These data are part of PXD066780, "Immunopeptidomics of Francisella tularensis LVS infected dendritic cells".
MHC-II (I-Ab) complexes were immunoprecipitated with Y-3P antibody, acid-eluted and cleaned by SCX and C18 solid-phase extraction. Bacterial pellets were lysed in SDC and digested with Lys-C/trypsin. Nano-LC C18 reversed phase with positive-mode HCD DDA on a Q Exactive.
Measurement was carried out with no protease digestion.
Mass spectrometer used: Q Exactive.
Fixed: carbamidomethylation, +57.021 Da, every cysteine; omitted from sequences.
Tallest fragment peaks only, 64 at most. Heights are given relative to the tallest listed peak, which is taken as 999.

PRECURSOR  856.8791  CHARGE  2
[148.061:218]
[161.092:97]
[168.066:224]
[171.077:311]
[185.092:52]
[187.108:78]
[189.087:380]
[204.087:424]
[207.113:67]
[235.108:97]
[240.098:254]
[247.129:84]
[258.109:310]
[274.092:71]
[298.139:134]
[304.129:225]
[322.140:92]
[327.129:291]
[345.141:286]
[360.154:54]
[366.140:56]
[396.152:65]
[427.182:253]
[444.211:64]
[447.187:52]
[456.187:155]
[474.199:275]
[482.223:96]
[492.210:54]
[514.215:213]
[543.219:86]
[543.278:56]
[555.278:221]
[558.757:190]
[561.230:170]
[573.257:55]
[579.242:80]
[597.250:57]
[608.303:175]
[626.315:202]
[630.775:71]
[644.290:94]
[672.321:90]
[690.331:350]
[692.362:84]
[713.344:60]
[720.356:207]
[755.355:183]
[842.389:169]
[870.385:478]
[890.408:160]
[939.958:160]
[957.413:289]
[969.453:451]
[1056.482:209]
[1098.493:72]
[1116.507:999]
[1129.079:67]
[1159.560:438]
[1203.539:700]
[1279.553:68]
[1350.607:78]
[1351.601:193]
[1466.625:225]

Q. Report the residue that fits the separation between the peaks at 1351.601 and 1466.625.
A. For a gap of 115.024, the match is aspartate (D), with residue mass 115.027.

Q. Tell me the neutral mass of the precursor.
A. 1711.744 Da, found by subtracting 1.00728 from the m/z and multiplying the difference by 2.

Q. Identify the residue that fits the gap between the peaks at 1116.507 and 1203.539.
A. Between the peaks lies a gap of 87.032, matching serine (S), for which the residue mass is 87.032.

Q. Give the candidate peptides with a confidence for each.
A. {"STSSFSPEAEKAEDVE": "secure, 99%"}

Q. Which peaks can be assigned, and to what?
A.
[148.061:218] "y1"
[161.092:97] "a2"
[168.066:224] "unassigned"
[171.077:311] "b2-H2O"
[185.092:52] "SP internal"
[187.108:78] "unassigned"
[189.087:380] "b2"
[204.087:424] "unassigned"
[207.113:67] "SF-CO internal"
[235.108:97] "SF internal"
[240.098:254] "unassigned"
[247.129:84] "y2"
[258.109:310] "b3-H2O"
[274.092:71] "unassigned"
[298.139:134] "PEA internal"
[304.129:225] "SSF-H2O internal"
[322.140:92] "SSF internal"
[327.129:291] "unassigned"
[345.141:286] "b4-H2O"
[360.154:54] "unassigned"
[366.140:56] "unassigned"
[396.152:65] "unassigned"
[427.182:253] "PEAE internal"
[444.211:64] "KAED internal"
[447.187:52] "unassigned"
[456.187:155] "unassigned"
[474.199:275] "unassigned"
[482.223:96] "unassigned"
[492.210:54] "b5-H2O"
[514.215:213] "unassigned"
[543.219:86] "unassigned"
[543.278:56] "unassigned"
[555.278:221] "PEAEK internal"
[558.757:190] "y10++"
[561.230:170] "unassigned"
[573.257:55] "unassigned"
[579.242:80] "b6-H2O"
[597.250:57] "b6"
[608.303:175] "unassigned"
[626.315:202] "PEAEKA internal"
[630.775:71] "unassigned"
[644.290:94] "unassigned"
[672.321:90] "y6-H2O"
[690.331:350] "y6"
[692.362:84] "unassigned"
[713.344:60] "unassigned"
[720.356:207] "unassigned"
[755.355:183] "unassigned"
[842.389:169] "unassigned"
[870.385:478] "unassigned"
[890.408:160] "y8"
[939.958:160] "unassigned"
[957.413:289] "unassigned"
[969.453:451] "unassigned"
[1056.482:209] "unassigned"
[1098.493:72] "y10-H2O"
[1116.507:999] "y10"
[1129.079:67] "unassigned"
[1159.560:438] "unassigned"
[1203.539:700] "y11"
[1279.553:68] "unassigned"
[1350.607:78] "y12"
[1351.601:193] "b13"
[1466.625:225] "b14"

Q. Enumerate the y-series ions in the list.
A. y1, y2, y6, y8, y10, y11 and y12.

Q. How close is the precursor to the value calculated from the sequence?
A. From the calculated m/z, 856.8785, an error of +0.7 ppm follows.

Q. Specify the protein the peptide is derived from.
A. Nuclear receptor coactivator 4 (Ncoa4, Q5U4H9, Mus musculus), residues 283 to 298.

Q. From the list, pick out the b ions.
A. b2, b6, b13 and b14.